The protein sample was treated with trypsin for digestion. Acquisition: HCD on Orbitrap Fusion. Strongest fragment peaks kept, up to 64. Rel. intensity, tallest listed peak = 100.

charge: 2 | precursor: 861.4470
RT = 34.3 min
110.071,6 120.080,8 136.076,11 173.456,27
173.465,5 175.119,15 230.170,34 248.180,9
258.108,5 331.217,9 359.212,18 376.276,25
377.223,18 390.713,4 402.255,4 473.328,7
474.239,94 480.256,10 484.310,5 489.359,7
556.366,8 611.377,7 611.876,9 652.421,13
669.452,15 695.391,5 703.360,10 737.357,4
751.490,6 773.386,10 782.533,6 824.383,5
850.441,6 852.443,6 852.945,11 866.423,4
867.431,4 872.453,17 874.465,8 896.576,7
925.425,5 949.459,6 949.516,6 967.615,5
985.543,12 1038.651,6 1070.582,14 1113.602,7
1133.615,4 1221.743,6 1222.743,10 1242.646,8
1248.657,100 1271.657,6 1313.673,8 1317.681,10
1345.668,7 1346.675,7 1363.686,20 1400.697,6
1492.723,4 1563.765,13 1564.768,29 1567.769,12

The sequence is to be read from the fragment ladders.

The precursor appears at m/z 861.4470 with charge 2+; its neutral mass is 1720.879 Da.

y ions read from the C-terminal end; the starting point is water plus a proton (19.018):
y1 175.119: +156.101 = R
y 480.256: +305.137 = a gap that this step does not resolve
y 737.357: +257.101 = possibly A + W, or C(+57.02) + P, or E + Q
y 850.441: +113.084 = L/I
y 949.516: +99.075 = V
y 1248.657: +299.141 = a gap that this step does not resolve
y 1363.686: +115.029 = maybe D
From the last y ion to the intact peptide (MH+): 358.20 = E with the terminal +229.16

b series, reading in from the N-terminus, initial value a proton (1.007):
b1 359.212: +358.205 = E with the terminal +229.16
b2 474.239: +115.027 = maybe D
b 773.386: +299.147 = possibly L/I + W
b 872.453: +99.067 = V
b 985.543: +113.090 = L/I
b 1113.602: +128.059 = Q
b 1242.646: +129.044 = E
b 1313.673: +71.027 = A
Difference between MH+ less water and the last b ion: 390.20 = a gap that this step does not resolve

Joining the ladders at b 1313.673 and y 175.119: 234.10 = possibly A + Y, or F + S, or H + P

Partial sequence: (tmt)-E(115.027 Da)(299.147 Da)VLQEA(234.10 Da)R. L stands for leucine or isoleucine, which have the same mass.

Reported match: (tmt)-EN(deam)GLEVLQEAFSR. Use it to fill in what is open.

115.027: N(deam), 115.027 by calculation
299.147: GLE, 299.148 by calculation
234.10: FS, 234.100 by calculation
Whole peptide: calculated 1720.883 Da, measured 1720.879.

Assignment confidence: very high
Fragment ions:
175.119,y1
480.256,y4
737.357,y6
850.441,y7
949.516,y8
1248.657,y11
1363.686,y12
359.212,b1
474.239,b2
773.386,b5
872.453,b6
985.543,b7
1113.602,b8
1242.646,b9
1313.673,b10
1345.668,y12-H2O
331.217,a1
852.443,parent-H2O²⁺
258.108,QE internal
120.080,imm F
230.170,whole tag
852.945,parent-H2O²⁺ 13C
1346.675,y12-H2O 13C